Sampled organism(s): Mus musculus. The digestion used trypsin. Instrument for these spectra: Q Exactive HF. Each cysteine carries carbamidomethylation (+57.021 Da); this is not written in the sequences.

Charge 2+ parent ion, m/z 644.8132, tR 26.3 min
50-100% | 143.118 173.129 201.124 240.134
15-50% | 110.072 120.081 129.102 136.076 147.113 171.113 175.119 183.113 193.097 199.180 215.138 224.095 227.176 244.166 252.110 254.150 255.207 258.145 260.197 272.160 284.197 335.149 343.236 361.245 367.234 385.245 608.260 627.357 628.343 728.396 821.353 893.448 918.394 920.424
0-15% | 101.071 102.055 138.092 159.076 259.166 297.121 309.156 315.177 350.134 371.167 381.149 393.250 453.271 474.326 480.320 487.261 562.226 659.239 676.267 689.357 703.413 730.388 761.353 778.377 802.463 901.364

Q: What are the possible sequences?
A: VTGLLENHNYE
Assignment confidence: 0.99
Other candidates: none close

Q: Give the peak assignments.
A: 240.134 b3-H2O, 173.129 a2, 201.124 b2, 136.076 Imm-Y, 272.160 int(TGL), 385.245 int(TGLL), 254.150 int(TGL-H2O), 110.072 Imm-H, 183.113 b2-H2O, 258.145 b3, 918.394 y7, 284.197 int(GLL), 901.364 y7-NH3, 562.226 y4, 676.267 y5, 381.149 int(ENH), 102.055 Imm-E, 659.239 y5-NH3

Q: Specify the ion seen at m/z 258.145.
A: m/z 258.145 is b3: the first 3 residues (VTG), charge 1+.

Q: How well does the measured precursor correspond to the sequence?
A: Taking 644.8120 as the calculated m/z, the error equals +1.8 ppm.

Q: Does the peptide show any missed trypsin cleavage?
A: No.

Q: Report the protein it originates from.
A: Titin (Ttn, A2ASS6), residues 24587 to 24597.